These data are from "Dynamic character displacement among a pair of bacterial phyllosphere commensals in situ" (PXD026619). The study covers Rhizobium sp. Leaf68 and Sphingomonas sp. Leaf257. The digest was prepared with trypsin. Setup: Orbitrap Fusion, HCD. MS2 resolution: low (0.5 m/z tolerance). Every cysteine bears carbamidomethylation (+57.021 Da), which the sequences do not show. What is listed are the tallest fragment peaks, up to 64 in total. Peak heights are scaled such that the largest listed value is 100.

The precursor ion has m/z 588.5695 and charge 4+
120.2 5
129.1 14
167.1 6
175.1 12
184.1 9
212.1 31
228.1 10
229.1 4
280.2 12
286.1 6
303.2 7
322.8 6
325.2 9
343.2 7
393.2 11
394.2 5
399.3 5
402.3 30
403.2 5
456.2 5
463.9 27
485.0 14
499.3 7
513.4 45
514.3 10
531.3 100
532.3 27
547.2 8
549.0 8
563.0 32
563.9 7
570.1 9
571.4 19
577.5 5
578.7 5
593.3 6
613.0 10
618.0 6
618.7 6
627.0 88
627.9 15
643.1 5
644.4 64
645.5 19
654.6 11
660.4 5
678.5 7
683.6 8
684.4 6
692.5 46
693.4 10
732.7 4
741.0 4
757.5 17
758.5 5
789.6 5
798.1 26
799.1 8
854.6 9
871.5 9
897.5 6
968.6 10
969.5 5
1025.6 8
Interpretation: KVFGDIHEVVQMPNLIEVQR [very strong, 99%]
Elemental formula: C105H171N29O30S; Calculated mass: 2350.2467 Da; Error: +0.9 ppm; Matched intensity: 71%; Bonds covered: 16 of 19; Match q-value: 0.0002; Observed mass: 2350.249 Da; Residues whose order the peaks leave open: K1-V2, F3-D5
Peak labels: 531.3 is y4, 627.0 is b11++, 644.4 is y5, 692.5 is b12++, 513.4 is b9++, 563.0 is b10++, 402.3 is y3, 532.3 is y4 iso1, 463.9 is b8++, 798.1 is b14++, 645.5 is y5 iso1, 757.5 is y6, 485.0 is y8++, 175.1 is y1, 968.6 is y8, 228.1 is b2, 871.5 is y7, 854.6 is b15++, 570.1 is b15+++, 1025.6 is b9, 547.2 is b5, 683.6 is b12-H2O++, 303.2 is y2, 322.8 is y5++, 618.0 is b11-H2O++, 286.1 is y2-NH3, 660.4 is b6, 758.5 is y6 iso1, 399.3 is b7++, 120.2 is F immonium, 403.2 is y3 iso1, 969.5 is y8 iso1, 741.0 is b13++